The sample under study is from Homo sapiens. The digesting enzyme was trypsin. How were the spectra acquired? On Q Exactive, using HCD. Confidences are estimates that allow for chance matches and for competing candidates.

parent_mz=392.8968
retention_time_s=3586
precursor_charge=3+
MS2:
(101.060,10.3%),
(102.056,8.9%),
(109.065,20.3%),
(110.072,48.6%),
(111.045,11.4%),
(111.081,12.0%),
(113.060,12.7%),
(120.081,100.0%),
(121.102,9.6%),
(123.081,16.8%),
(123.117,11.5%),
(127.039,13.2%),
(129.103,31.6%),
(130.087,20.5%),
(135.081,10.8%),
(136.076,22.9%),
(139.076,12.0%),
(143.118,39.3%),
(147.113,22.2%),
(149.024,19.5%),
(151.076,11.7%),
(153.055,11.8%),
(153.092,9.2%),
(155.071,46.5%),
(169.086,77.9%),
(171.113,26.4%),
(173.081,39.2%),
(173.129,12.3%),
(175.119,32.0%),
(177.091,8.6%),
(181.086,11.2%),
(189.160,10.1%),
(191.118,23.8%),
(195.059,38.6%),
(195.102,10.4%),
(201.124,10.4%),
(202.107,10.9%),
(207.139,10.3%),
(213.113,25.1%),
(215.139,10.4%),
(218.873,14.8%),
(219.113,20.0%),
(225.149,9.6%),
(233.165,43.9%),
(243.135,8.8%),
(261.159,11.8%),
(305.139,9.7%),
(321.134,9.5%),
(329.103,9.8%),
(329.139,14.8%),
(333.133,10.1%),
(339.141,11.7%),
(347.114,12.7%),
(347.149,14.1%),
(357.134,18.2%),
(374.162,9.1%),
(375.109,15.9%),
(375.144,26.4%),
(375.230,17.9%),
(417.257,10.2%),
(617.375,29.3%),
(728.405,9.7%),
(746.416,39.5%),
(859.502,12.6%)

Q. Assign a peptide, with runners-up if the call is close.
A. VAFIESLK(+114.04)R
Posterior probability: 99%

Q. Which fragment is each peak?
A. 102.056 -> imm(E) | 120.081 -> imm(F) | 143.118 -> a2 | 171.113 -> b2 | 175.119 -> y1 | 417.257 -> y2 | 617.375 -> y4 | 728.405 -> y5-H2O | 746.416 -> y5 | 859.502 -> y6